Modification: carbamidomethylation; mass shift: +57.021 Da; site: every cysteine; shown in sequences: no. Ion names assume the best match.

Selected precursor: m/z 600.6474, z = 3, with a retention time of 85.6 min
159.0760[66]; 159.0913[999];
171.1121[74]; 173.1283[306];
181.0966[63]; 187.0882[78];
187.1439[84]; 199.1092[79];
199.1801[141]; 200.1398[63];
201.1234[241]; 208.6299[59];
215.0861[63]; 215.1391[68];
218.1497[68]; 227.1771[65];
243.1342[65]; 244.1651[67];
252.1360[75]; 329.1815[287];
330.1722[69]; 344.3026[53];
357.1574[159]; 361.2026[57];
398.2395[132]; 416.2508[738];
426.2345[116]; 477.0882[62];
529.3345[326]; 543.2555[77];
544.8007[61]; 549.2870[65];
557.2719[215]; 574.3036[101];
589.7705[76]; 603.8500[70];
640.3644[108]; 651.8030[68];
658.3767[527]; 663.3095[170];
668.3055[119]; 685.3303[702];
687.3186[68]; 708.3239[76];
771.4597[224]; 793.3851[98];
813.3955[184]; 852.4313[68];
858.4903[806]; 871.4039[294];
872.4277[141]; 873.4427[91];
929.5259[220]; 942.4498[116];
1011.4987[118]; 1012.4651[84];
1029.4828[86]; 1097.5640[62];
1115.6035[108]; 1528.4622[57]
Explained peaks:
mz,ion
218.15,y2 +AK
416.25,y4 +PT
208.63,y4^2+
529.33,y5 +L
658.38,y6 +E
771.46,y7 +L
858.49,y8 +S
929.53,y9 +A
1115.60,y10 +W
200.14,b2 +KA
329.18,b3 +E
426.23,b4 +P
557.27,b5 +M
685.33,b6 +Q
871.40,b7 +W
942.45,b8 +A
1029.48,b9 +S
201.12,y2-NH3
398.24,y4-H2O
640.36,y6-H2O
668.31,b6-NH3
1012.47,b9-NH3
159.08,AS internal
171.11,PT-CO internal
181.10,PT-H2O internal
199.11,PT internal
215.14,LE-CO internal
243.13,LE internal
357.16,PMQ internal
159.09,immonium W
Rank 1: KAEPMQWASLELPTAK
Chance of being right: 99%
Precursor mass error: -4.7 ppm; Explained intensity: 72%; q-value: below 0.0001

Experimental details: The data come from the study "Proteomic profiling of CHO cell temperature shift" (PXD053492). Organism of origin: Cricetulus griseus. Experimental condition: strain: CHO-K1 (monoclonal antibody producing); material: cells; medium: SFM-II; treatment: 37 °C (no shift). Peptides were generated by digestion with trypsin. These are HCD spectra acquired on Orbitrap Eclipse.